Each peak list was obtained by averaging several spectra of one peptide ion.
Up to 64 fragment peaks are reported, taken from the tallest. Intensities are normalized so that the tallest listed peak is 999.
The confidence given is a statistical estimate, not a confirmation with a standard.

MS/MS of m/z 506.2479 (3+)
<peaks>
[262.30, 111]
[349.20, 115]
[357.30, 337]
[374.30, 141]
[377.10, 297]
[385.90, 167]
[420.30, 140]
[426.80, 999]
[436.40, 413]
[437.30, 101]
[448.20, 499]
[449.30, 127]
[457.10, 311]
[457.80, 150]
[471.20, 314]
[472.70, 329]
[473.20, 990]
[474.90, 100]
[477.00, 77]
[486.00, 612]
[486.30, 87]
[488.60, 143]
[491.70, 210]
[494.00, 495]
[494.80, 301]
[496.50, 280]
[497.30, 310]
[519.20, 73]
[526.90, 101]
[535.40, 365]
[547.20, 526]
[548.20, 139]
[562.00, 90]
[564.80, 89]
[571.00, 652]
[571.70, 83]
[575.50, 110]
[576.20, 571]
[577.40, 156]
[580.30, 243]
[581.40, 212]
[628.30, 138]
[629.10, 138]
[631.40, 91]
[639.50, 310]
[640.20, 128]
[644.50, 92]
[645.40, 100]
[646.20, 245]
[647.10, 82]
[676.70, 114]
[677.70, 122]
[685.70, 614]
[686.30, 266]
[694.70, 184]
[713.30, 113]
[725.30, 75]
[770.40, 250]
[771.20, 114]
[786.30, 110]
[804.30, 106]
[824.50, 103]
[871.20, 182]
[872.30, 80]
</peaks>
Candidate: Q[-17.0265]QHAVVTGHWQDK
Reliability: near certain, 99%
PTMs: cyclisation to pyroglutamate on Q1
Theoretical neutral mass: 1515.7219 Da
Explained intensity: 54%
Species: Escherichia coli
Order not shown by the fragments: Q1-Q2, W10-D12
Explained peaks: {"357.30": "y9+++ or y5++", "374.30": "b7++", "377.10": "b3+", "385.90": "y6++", "426.80": "y11+++", "436.40": "y7++", "448.20": "b4+", "449.30": "b4+ M+1", "471.20": "b9++", "486.00": "y8++", "519.20": "a5+", "535.40": "y9++", "547.20": "b5+", "548.20": "b5+ M+1", "571.00": "y10++", "576.20": "y4+", "628.30": "b11++ or b6-H2O+", "639.50": "y11++", "646.20": "b6+", "647.10": "b6+ M+1", "685.70": "b12++", "713.30": "y5+", "770.40": "y6+", "786.30": "b8-H2O+", "804.30": "b8+"}

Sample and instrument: Source organism: Escherichia coli. Ion dissociation was performed by CID. Fragment masses are of low resolution, good to about 0.5 m/z.